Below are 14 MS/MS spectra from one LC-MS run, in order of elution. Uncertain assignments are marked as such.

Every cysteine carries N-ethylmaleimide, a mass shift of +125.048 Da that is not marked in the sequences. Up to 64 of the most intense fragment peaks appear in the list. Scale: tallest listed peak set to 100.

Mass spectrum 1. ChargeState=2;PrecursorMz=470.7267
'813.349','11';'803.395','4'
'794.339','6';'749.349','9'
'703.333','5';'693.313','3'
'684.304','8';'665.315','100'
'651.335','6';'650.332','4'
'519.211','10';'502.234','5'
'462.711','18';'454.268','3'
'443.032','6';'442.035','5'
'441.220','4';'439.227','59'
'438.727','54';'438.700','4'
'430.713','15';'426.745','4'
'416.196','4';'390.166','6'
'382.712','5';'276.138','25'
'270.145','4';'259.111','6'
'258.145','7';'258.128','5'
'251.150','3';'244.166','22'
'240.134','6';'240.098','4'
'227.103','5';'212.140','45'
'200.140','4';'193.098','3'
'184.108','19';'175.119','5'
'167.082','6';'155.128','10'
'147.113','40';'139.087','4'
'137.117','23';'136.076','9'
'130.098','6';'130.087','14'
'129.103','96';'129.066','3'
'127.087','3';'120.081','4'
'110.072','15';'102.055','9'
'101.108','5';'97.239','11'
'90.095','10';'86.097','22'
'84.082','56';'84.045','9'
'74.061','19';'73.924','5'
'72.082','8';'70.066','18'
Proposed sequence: M(ox)KPEYEK, unlikely, 35%
Annotated peaks: 147.11 y1, 665.32 y5, 276.14 b2, 502.23 b4, 794.34 b6, 129.10 y1-H2O, 130.09 y1-NH3, 258.15 y2-H2O, 212.14 b2-CH4SO, 258.13 b2-H2O, 259.11 b2-NH3, 438.73 prec-CH4SO 2+, 390.17 internal-PEY, 519.21 internal-PEYE, 70.07 immonium P, 84.05 immonium E-H2O, 84.08 immonium K-NH3, 101.11 immonium K, 102.06 immonium E, 136.08 immonium Y, 439.23 prec-CH4SO 2+ M+1

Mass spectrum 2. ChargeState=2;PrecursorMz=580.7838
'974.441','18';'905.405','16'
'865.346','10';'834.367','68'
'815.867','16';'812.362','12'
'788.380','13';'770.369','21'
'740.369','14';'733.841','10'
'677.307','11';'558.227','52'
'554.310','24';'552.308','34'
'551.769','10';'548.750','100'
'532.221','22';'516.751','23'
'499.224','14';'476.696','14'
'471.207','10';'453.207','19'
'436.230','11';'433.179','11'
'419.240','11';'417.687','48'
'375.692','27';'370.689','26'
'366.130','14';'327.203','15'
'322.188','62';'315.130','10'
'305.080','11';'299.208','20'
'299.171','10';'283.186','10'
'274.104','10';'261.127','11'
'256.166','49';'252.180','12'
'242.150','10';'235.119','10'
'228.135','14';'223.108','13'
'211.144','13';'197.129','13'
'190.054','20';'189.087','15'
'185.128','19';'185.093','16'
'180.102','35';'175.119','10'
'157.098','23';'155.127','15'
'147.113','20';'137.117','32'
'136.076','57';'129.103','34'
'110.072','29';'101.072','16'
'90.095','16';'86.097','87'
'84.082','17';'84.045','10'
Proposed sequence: VGVAPQEDAM(ox)K, possible, 55%
Annotated peaks: 147.11 y1, 834.37 y7, 417.69 y7 2+, 905.41 y8, 453.21 y8 2+, 157.10 b2, 256.17 b3, 327.20 b4, 770.37 y7-CH4SO, 129.10 a2, 299.21 a4, 228.14 internal-GVA, 84.05 immonium E-H2O, 84.08 immonium K-NH3, 101.07 immonium Q

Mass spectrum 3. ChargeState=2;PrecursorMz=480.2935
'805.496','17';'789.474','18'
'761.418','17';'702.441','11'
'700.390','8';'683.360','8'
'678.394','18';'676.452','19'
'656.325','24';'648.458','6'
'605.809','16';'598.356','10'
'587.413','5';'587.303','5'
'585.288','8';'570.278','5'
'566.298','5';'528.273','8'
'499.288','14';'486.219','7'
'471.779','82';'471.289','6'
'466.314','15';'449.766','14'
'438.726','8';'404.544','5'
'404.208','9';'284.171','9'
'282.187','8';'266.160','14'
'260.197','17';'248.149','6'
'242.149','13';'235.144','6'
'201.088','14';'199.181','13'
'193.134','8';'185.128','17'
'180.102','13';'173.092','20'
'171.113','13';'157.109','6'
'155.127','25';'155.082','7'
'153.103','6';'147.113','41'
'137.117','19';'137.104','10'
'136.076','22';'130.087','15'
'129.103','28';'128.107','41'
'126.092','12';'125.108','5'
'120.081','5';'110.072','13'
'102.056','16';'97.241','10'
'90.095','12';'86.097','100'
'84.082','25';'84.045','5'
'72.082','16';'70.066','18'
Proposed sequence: GISEVTIIK, likely, 70%
Annotated peaks: 147.11 y1, 260.20 y2, 702.44 y6, 789.47 y7, 171.11 b2, 587.30 b6, 700.39 b7, 129.10 y1-H2O, 130.09 y1-NH3, 153.10 b2-H2O, 471.29 prec-H2O 2+, 471.78 prec-NH3 2+, 72.08 immonium V, 84.05 immonium E-H2O, 84.08 immonium K-NH3, 86.10 immonium L/I, 102.06 immonium E

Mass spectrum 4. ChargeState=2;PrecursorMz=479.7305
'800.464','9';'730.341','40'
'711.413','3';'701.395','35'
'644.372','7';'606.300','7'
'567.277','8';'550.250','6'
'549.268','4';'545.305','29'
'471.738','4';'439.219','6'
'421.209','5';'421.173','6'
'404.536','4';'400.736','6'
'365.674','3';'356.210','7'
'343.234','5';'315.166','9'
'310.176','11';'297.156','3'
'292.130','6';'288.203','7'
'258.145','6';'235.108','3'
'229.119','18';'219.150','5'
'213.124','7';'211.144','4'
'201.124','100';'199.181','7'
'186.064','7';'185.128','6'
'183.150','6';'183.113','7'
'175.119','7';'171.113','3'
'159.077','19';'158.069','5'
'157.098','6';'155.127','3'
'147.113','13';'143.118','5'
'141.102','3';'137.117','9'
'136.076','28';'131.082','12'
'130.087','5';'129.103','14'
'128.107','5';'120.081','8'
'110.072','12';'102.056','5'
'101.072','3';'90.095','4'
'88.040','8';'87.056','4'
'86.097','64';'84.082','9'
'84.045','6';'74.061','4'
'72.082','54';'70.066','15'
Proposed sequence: DLYQEYK, probable, 85%
Annotated peaks: 147.11 y1, 310.18 y2, 439.22 y3, 567.28 y4, 730.34 y5, 365.67 y5 2+, 229.12 b2, 129.10 y1-H2O, 130.09 y1-NH3, 421.21 y3-H2O, 549.27 y4-H2O, 550.25 y4-NH3, 88.04 a1, 201.12 a2, 292.13 internal-YQ, 421.17 internal-YQE, 84.05 immonium E-H2O, 84.08 immonium K-NH3, 86.10 immonium L/I, 101.07 immonium Q, 102.06 immonium E, 136.08 immonium Y

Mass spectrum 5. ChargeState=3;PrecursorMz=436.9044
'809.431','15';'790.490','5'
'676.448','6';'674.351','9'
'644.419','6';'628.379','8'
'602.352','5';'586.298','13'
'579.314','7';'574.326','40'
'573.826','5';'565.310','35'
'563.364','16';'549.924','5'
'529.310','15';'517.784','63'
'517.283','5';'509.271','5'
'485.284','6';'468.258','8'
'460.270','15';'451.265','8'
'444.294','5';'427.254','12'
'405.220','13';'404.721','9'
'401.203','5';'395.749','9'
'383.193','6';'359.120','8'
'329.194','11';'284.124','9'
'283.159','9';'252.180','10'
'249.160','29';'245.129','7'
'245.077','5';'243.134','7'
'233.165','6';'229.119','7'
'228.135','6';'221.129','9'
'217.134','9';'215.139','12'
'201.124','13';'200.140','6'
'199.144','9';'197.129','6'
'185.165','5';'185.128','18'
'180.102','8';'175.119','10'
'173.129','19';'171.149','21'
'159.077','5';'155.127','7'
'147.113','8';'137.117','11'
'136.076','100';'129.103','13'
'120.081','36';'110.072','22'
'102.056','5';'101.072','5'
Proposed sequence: VVDSVPFPPSHK, probable, 90%
Annotated peaks: 147.11 y1, 468.26 y4, 565.31 y5, 283.16 y5 2+, 809.43 y7, 405.22 y7 2+, 199.14 b2, 401.20 b4, 129.10 y1-H2O, 383.19 b4-H2O, 579.31 b6-H2O, 171.15 a2, 110.07 immonium H, 120.08 immonium F

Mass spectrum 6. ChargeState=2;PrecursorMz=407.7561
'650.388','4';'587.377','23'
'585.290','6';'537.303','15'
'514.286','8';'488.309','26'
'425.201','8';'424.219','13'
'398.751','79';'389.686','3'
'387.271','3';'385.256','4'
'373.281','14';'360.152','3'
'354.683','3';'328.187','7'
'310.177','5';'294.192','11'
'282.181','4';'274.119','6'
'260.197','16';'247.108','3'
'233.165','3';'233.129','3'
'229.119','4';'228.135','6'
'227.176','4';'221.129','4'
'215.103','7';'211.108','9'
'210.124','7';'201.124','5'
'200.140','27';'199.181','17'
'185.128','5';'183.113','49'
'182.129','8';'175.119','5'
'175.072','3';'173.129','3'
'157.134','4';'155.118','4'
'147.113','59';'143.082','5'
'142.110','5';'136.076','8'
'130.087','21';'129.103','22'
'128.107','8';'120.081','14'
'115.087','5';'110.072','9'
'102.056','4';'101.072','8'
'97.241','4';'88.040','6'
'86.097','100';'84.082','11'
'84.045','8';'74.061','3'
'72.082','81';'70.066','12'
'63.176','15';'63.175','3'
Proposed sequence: QVVDLIK, probable, 90%
Annotated peaks: 147.11 y1, 260.20 y2, 373.28 y3, 488.31 y4, 587.38 y5, 294.19 y5 2+, 228.14 b2, 129.10 y1-H2O, 130.09 y1-NH3, 210.12 b2-H2O, 211.11 b2-NH3, 310.18 b3-NH3, 424.22 b4-H2O, 425.20 b4-NH3, 537.30 b5-H2O, 650.39 b6-H2O, 101.07 a1, 200.14 a2, 398.75 prec-H2O 2+, 199.18 internal-LI-CO, 201.12 internal-DL-CO, 215.10 internal-VD, 227.18 internal-LI, 229.12 internal-DL, 328.19 internal-VDL, 72.08 immonium V, 84.05 immonium Q-NH3, 84.08 immonium K-NH3, 86.10 immonium L/I, 88.04 immonium D

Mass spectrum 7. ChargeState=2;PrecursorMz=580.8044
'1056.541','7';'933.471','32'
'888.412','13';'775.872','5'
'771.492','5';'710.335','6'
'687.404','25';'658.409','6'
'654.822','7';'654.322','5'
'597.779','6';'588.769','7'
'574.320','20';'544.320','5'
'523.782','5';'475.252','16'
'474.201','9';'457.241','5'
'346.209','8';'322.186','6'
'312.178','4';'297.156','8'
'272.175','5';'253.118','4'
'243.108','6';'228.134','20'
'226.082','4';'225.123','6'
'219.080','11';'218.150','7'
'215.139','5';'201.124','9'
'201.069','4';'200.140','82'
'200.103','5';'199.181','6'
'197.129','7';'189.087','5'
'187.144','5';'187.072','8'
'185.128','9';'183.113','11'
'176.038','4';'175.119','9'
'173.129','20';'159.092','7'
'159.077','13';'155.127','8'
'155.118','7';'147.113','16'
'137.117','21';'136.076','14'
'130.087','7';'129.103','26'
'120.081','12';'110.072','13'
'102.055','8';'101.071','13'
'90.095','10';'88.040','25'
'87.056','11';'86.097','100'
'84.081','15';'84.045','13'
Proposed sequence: no confident match

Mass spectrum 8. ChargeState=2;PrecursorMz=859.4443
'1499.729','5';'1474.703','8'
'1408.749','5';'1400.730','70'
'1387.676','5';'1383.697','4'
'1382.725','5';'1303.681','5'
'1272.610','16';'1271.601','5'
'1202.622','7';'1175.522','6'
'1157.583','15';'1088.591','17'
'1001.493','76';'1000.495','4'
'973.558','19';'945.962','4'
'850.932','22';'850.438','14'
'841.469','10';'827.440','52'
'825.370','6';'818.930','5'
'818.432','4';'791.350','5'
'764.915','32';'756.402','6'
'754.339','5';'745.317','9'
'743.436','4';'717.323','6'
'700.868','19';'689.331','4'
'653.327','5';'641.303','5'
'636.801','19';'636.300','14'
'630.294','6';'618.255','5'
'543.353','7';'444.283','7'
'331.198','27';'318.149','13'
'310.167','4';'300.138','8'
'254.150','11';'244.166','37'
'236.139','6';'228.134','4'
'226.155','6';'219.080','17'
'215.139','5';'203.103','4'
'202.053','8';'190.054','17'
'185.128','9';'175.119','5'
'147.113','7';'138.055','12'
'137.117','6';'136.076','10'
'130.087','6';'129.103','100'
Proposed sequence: KCQEDYIGIVLSPK, likely, 70%
Annotated peaks: 147.11 y1, 244.17 y2, 331.20 y3, 444.28 y4, 543.35 y5, 1175.52 b9, 1387.68 b11, 1474.70 b12, 129.10 y1-H2O, 130.09 y1-NH3, 226.16 y2-H2O, 850.44 prec-H2O 2+, 850.93 prec-NH3 2+, 136.08 immonium Y

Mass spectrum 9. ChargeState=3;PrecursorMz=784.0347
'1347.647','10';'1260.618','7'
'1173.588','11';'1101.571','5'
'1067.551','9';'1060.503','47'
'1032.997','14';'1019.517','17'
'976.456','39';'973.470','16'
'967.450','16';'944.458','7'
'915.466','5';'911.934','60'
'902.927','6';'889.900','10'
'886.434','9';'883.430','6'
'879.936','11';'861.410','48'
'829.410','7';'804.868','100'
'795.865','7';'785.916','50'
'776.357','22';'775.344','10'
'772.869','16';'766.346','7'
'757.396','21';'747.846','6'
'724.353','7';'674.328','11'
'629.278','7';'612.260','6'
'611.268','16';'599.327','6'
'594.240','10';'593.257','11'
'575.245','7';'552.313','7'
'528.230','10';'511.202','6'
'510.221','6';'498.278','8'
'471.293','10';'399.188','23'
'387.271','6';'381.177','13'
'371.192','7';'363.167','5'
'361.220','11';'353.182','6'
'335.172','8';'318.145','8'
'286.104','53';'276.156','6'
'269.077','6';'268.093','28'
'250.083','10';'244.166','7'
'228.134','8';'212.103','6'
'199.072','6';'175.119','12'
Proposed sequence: none found

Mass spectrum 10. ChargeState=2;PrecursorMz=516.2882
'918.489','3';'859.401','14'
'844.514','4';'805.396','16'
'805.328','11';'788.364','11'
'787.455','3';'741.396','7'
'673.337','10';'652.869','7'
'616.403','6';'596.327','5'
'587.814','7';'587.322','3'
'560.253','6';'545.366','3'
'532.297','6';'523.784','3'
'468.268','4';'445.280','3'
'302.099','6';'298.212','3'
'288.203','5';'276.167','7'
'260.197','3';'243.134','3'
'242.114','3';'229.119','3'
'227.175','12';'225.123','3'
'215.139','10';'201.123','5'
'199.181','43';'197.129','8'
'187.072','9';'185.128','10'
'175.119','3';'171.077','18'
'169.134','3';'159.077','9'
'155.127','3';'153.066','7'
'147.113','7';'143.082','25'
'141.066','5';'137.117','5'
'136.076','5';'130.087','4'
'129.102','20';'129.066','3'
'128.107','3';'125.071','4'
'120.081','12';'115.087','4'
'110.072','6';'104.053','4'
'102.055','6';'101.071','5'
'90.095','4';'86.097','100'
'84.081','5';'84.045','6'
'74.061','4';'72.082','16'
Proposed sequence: LLACM(ox)VIK, likely, 65%
Annotated peaks: 147.11 y1, 260.20 y2, 805.40 y6, 227.18 b2, 298.21 b3, 129.10 y1-H2O, 130.09 y1-NH3, 741.40 y6-CH4SO, 788.36 y6-NH3, 199.18 a2, 185.13 internal-LA, 72.08 immonium V, 84.08 immonium K-NH3, 86.10 immonium L/I, 104.05 immonium M

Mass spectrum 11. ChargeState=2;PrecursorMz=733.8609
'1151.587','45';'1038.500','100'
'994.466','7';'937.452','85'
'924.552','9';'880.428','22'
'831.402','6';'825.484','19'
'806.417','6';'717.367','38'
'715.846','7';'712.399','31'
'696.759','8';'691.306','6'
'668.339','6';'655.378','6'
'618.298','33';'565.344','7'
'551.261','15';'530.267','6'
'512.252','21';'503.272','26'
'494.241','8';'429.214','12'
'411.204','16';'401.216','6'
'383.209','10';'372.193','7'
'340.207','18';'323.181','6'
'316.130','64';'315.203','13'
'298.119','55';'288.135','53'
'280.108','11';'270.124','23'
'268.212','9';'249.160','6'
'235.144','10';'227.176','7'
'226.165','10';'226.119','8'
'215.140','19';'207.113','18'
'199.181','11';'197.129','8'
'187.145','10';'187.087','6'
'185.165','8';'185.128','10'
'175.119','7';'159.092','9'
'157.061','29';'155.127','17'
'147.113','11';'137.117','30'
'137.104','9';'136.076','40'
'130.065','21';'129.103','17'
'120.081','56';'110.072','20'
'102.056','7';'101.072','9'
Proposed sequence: not identified

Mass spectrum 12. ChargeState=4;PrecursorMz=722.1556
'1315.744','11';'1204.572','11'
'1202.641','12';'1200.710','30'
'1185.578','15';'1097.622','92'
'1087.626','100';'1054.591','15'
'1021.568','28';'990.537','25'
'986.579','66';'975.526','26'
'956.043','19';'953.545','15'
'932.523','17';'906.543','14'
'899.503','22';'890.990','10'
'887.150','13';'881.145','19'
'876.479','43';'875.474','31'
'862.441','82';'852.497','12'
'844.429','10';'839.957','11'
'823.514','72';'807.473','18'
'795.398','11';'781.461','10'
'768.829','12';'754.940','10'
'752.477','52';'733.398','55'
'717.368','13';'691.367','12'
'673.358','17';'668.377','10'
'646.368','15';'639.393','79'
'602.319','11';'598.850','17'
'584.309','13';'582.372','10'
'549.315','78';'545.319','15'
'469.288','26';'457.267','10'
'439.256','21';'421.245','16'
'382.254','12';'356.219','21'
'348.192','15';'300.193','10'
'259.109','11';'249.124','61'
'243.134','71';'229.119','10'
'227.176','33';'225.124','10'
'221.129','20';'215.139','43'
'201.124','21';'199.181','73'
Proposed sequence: unidentified

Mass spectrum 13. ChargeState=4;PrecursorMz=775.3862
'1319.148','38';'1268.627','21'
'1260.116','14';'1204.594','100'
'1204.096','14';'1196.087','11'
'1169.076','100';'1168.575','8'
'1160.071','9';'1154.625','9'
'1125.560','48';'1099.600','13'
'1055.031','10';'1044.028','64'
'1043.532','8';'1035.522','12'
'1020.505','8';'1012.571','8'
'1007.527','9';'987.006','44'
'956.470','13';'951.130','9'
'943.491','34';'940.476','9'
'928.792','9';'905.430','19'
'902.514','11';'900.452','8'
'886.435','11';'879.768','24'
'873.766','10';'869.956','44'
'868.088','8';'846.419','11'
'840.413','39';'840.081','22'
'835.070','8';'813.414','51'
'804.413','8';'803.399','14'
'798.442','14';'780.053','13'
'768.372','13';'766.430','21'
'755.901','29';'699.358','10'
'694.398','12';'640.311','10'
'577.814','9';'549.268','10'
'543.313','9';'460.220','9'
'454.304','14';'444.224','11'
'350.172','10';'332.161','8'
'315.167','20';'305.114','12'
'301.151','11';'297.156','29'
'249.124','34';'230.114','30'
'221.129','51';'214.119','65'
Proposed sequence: unidentified

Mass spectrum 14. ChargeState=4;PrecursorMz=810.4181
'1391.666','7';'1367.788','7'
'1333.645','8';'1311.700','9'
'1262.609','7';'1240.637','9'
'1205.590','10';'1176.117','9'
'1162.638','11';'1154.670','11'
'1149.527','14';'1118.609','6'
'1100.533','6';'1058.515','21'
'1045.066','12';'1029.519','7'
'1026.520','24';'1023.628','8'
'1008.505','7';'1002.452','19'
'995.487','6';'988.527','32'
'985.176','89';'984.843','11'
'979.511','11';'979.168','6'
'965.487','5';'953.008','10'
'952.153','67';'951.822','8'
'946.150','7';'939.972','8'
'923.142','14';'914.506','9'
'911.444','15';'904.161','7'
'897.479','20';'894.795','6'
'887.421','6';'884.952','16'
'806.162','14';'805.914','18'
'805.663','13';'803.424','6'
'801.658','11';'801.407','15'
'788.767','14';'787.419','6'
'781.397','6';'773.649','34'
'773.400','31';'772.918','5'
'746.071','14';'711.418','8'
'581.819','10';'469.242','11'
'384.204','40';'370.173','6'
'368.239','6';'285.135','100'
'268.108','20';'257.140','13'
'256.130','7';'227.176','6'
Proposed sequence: no confident match

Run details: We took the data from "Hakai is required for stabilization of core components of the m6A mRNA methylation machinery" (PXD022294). Species sampled: Drosophila melanogaster. Recorded for this sample: strain: S2R+; material: cells; silac mix: Hakai knockdown (heavy) vs lacZ control knockdown (light), forward. For digestion, trypsin was used. The fragmentation method was HCD, and the measurements were made on Q Exactive Plus.